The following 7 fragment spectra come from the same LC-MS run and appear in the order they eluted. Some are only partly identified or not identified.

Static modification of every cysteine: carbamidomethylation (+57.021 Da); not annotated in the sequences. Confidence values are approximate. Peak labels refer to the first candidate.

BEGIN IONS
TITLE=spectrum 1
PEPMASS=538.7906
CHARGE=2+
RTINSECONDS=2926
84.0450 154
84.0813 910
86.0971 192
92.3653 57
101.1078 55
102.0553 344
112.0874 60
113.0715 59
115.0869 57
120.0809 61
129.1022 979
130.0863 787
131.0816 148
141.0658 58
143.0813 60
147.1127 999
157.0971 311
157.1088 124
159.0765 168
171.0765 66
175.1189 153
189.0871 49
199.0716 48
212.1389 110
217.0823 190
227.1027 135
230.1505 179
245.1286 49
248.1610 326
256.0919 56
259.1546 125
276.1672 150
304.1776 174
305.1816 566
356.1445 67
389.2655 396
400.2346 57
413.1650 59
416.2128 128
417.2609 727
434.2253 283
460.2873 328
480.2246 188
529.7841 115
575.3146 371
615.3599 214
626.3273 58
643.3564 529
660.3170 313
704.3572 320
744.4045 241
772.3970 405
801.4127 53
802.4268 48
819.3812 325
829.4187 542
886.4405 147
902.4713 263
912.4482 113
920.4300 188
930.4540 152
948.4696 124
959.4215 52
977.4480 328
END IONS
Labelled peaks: {"147.1127": "y1", "129.1022": "y1-H2O", "84.0813": "Imm-K-NH3", "130.0863": "y1-NH3", "417.2609": "b3", "305.1816": "y3", "829.4187": "b7", "643.3564": "b5", "772.3970": "b6", "389.2655": "a3", "102.0553": "Imm-E", "248.1610": "y2", "660.3170": "y6", "434.2253": "y4", "902.4713": "y8-H2O", "744.4045": "a6", "615.3599": "a5", "86.0971": "Imm-L/I", "230.1505": "y2-H2O", "304.1776": "b2", "159.0765": "internal-GT", "84.0450": "Imm-E-H2O", "131.0816": "internal-GT-CO", "227.1027": "internal-PE", "416.2128": "y4-H2O", "529.7841": "p-H2O++", "912.4482": "b8-H2O", "356.1445": "internal-PEE", "120.0809": "Imm-F", "112.0874": "Imm-R-NH3", "413.1650": "internal-PEEG", "141.0658": "internal-GT-H2O", "626.3273": "b5-NH3", "400.2346": "b3-NH3", "101.1078": "Imm-K"}
Peptide: RFIPEEGTK
Chance of being right: 0.99
Calculated monoisotopic mass: 1075.5662 Da; Protein match: Lipoxygenase (VLXC, A0A0R0IYE6); Protein's organism: Glycine max

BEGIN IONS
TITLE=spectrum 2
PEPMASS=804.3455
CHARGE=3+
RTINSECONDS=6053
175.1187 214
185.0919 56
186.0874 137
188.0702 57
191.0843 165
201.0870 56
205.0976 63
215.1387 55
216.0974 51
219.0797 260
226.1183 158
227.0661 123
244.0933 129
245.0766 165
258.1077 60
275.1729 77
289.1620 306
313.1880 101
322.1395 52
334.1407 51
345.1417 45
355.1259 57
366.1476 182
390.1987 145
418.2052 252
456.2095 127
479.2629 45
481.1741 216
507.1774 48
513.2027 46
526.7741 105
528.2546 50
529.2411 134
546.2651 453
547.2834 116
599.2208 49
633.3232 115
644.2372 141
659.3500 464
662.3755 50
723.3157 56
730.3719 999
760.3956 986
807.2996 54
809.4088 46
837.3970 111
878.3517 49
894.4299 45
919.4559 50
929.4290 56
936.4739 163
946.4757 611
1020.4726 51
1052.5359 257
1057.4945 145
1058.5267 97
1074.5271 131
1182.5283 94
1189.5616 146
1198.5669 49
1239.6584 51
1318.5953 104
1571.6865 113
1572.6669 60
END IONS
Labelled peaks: {"760.3956": "y6", "946.4757": "y7", "659.3500": "y5", "546.2651": "y4", "289.1620": "y2", "219.0797": "b2", "418.2052": "y3", "481.1741": "b4", "175.1187": "y1", "366.1476": "b3", "191.0843": "a2", "245.0766": "internal-ED", "1189.5616": "y9", "1057.4945": "y8-NH3", "644.2372": "b5", "529.2411": "y4-NH3", "1074.5271": "y8", "244.0933": "internal-DQ", "227.0661": "internal-ED-H2O", "1318.5953": "y10", "258.1077": "internal-QE", "201.0870": "internal-AE", "215.1387": "internal-TL", "807.2996": "b6", "322.1395": "internal-YAS", "334.1407": "internal-AFD", "216.0974": "internal-ASG", "528.2546": "y4-H2O", "345.1417": "internal-SGAE"}
Peptide: M(+15.99)AFDYYASGAEDQWTLQENR
Chance of being right: 0.99
Calculated monoisotopic mass: 2410.0172 Da

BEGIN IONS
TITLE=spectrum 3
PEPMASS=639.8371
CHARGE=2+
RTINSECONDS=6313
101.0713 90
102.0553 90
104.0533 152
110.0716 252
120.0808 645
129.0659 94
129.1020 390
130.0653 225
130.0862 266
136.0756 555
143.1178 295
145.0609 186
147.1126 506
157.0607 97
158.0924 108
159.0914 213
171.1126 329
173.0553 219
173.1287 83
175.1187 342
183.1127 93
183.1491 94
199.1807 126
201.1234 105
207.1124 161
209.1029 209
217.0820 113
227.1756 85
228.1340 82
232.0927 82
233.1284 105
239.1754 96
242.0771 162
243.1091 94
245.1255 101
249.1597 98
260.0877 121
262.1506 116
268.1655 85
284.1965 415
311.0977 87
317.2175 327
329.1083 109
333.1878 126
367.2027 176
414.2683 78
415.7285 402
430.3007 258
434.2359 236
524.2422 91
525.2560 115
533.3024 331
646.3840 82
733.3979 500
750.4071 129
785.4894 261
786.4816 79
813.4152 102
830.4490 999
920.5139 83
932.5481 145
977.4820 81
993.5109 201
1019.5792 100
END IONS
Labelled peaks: {"120.0808": "Imm-F", "147.1126": "y1", "129.1020": "y1-H2O", "317.2175": "y3", "130.0862": "y1-NH3", "785.4894": "y7", "430.3007": "y4", "173.0553": "b2", "145.0609": "a2", "242.0771": "b3-H2O", "932.5481": "y8", "260.0877": "b3", "329.1083": "b4-H2O", "1019.5792": "y9", "101.0713": "Imm-Q", "232.0927": "a3"}
Peptide: DGSSFNQLLGIK
Chance of being right: 0.99
Calculated monoisotopic mass: 1277.6616 Da
Probable co-eluting peptide: GLIYPPFSNIR [z=2] - b2 171.1126, y1 175.1187, b3 284.1965, y6 733.3979, y7 830.4490, y8 993.5109

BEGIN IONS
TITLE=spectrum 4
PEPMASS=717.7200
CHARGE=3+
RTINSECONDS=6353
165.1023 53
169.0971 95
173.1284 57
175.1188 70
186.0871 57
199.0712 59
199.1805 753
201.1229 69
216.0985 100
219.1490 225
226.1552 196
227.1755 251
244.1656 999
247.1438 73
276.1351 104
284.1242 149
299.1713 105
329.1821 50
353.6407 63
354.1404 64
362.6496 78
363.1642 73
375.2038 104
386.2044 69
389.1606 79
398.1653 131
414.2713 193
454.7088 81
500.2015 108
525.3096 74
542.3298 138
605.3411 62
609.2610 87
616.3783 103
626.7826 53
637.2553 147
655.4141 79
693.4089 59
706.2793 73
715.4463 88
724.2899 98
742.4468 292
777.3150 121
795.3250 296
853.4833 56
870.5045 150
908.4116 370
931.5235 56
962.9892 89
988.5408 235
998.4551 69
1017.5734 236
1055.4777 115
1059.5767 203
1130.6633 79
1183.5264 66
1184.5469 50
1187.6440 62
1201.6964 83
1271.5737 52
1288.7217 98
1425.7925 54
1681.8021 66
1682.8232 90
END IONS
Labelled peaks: {"244.1656": "y2", "199.1805": "a2", "742.4468": "y7", "227.1755": "b2", "1017.5734": "y9", "226.1552": "y2-H2O", "414.2713": "y4", "870.5045": "y8", "284.1242": "internal-PAD", "637.2553": "internal-PADSEH", "542.3298": "y5", "500.2015": "internal-PADSE", "299.1713": "internal-IQG", "276.1351": "internal-FQ", "216.0985": "internal-QS", "1288.7217": "y12", "169.0971": "internal-PA", "962.9892": "y18++", "1201.6964": "y11", "1130.6633": "y10", "655.4141": "y6", "363.1642": "internal-FQS", "201.1229": "internal-SI", "386.2044": "internal-SIQG", "354.1404": "internal-SEH", "186.0871": "internal-QG", "173.1284": "internal-SI-CO", "853.4833": "y8-NH3", "1425.7925": "y13", "329.1821": "internal-QSI"}
Peptide: ILPADSEHSAIFQSIQGLPK
Chance of being right: 0.99
Calculated monoisotopic mass: 2150.1372 Da; Protein match: 1-deoxy-D-xylulose-5-phosphate reductoisomerase (DXR2, I1MM97); Protein's organism: Glycine max
Probable co-eluting peptide: FVQAGSEVSALLGR [z=2] - y1 175.1188, b2 247.1438, b3 375.2038, y6 616.3783, y7 715.4463, y9 931.5235, y10 988.5408, y11 1059.5767, y12 1187.6440

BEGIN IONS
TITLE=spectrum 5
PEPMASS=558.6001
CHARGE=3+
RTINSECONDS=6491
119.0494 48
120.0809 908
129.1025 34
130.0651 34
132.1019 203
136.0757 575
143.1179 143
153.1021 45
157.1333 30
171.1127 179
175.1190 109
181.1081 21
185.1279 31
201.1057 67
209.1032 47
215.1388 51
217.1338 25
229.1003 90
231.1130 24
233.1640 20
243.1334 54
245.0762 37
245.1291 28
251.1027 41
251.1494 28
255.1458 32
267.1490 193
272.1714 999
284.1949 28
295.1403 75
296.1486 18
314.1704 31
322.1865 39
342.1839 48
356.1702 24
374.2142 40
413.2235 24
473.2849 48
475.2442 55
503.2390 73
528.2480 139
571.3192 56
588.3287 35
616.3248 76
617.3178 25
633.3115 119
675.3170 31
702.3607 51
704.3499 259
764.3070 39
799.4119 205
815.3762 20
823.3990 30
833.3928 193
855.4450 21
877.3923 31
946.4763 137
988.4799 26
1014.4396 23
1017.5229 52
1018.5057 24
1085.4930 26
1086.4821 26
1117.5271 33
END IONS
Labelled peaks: {"120.0809": "Imm-F", "136.0757": "Imm-Y", "132.1019": "y1", "267.1490": "a2", "616.3248": "b5", "295.1403": "b2", "503.2390": "b4", "475.2442": "a4", "322.1865": "internal-AHL", "588.3287": "a5", "1117.5271": "b9", "988.4799": "b8", "356.1702": "internal-FAH", "855.4450": "b7-H2O"}
Peptide: FFAHLKEDEFDYL
Chance of being right: 0.99
Calculated monoisotopic mass: 1672.7773 Da
Probable co-eluting peptide: VALEACVQAR [z=2] - b2 171.1127, y1 175.1190, b3 284.1949, y3 374.2142, y4 473.2849, y5 633.3115, y6 704.3499, y7 833.3928, y8 946.4763

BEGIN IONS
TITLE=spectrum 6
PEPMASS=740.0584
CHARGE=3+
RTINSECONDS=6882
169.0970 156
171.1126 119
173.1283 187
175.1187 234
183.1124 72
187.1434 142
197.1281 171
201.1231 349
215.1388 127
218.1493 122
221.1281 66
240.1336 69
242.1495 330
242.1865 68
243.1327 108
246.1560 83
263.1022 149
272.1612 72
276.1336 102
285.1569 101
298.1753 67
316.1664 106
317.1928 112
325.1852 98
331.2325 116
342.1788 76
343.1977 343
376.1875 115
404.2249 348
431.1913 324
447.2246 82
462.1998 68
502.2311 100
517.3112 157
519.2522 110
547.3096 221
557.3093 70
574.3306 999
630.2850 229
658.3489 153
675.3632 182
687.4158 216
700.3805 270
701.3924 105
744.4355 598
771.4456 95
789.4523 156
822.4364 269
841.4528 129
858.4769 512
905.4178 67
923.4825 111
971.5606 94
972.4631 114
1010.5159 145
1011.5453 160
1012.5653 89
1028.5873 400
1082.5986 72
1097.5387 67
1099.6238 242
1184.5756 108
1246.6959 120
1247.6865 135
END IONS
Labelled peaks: {"574.3306": "y6", "744.4355": "y8", "858.4769": "y9", "1028.5873": "y11", "201.1231": "internal-VT", "404.2249": "y4", "343.1977": "b4", "242.1495": "b3", "431.1913": "internal-PAFD", "1099.6238": "y12", "175.1187": "y1", "630.2850": "internal-PAFDAQ", "687.4158": "y7", "173.1283": "internal-VT-CO", "1011.5453": "y11-NH3", "517.3112": "y5", "169.0970": "internal-PA", "658.3489": "b7", "263.1022": "internal-FD", "841.4528": "y9-NH3", "1246.6959": "y13", "171.1126": "internal-AV", "317.1928": "y3", "316.1664": "internal-PAF", "276.1336": "internal-QF", "285.1569": "internal-GLN", "502.2311": "internal-PAFDA", "325.1852": "b4-H2O", "971.5606": "y10", "246.1560": "y2", "342.1788": "internal-GLNG", "272.1612": "internal-AVT", "183.1124": "internal-VT-H2O", "1082.5986": "y12-NH3", "557.3093": "y6-NH3", "462.1998": "internal-FDAQ", "298.1753": "internal-VTP"}
Peptide: AAVTPAFDAQFAGLNGLGISAAR
Chance of being right: 0.99
Calculated monoisotopic mass: 2217.1542 Da
Probable co-eluting peptide: LKDFLATIESSSTFQSEIAK [z=3] - y2 218.1493, b2 242.1865, y3 331.2325, y5 547.3096, y6 675.3632, b7 789.4523, y7 822.4364, y8 923.4825, y9 1010.5159, y11 1184.5756

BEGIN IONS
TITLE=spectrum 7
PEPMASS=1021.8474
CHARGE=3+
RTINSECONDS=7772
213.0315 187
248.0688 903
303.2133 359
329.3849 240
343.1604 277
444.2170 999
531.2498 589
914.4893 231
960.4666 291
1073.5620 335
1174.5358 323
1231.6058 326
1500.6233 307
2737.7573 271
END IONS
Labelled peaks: {"444.2170": "y4", "531.2498": "y5", "1073.5620": "y10", "1231.6058": "y12", "960.4666": "y9", "343.1604": "b4-H2O", "914.4893": "b9-H2O"}
Peptide: TTTGTPFLIPTTGTGAWESALTNTLSPGDR
Chance of being right: 0.60
Other contenders: other - 0.40

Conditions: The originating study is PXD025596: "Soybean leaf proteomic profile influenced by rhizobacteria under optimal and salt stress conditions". Sample species: Glycine max. Soybean seeds were inoculated with the rhizobacteria Rhizobium sp. SL42, Hydrogenophaga sp. SL48, or both, with or without Bradyrhizobium japonicum, and grown under optimal or 150 mM NaCl conditions. Leaf proteomes were compared between inoculated and control plants to study growth promotion and salt stress responses. Sample conditions: material: leaf; setting: growth chamber, vermiculite; time: 28 days after planting. Enzymatic digestion was performed using trypsin. Run on Q Exactive HF.